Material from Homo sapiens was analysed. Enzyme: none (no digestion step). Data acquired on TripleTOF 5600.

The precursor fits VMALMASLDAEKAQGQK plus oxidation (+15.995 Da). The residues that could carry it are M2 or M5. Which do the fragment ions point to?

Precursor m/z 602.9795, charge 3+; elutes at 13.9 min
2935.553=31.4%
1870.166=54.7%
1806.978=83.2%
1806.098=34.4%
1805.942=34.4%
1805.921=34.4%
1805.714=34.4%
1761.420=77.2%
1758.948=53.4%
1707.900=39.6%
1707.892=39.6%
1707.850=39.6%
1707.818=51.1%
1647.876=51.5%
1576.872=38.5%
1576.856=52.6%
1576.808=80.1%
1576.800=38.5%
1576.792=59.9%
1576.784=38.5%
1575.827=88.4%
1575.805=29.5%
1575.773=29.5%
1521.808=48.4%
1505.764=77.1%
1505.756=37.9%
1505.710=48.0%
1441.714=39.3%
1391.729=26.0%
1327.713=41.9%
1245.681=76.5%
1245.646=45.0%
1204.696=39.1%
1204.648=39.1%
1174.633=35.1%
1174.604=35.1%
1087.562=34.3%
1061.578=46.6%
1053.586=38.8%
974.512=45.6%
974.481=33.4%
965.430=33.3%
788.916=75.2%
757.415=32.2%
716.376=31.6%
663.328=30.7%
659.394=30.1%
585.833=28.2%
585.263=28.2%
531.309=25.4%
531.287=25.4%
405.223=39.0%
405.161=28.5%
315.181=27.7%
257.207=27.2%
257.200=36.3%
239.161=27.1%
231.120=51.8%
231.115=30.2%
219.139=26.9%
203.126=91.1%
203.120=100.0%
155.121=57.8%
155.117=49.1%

Modified at M5: VMALM[+15.9949]ASLDAEKAQGQK. It is M5, and not M2, that fits y15++ at 788.916, y14 at 1505.764 and y15 at 1576.800.

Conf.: confident, 98%
Peak annotations:
- a2, 203.120
- b2, 231.115
- y5, 531.287
- y6, 659.394
- y15++, 788.916
- y9, 974.481
- y10, 1087.562
- y11, 1174.604
- y12, 1245.646
- y14, 1505.764
- y15, 1576.800
- y16, 1707.850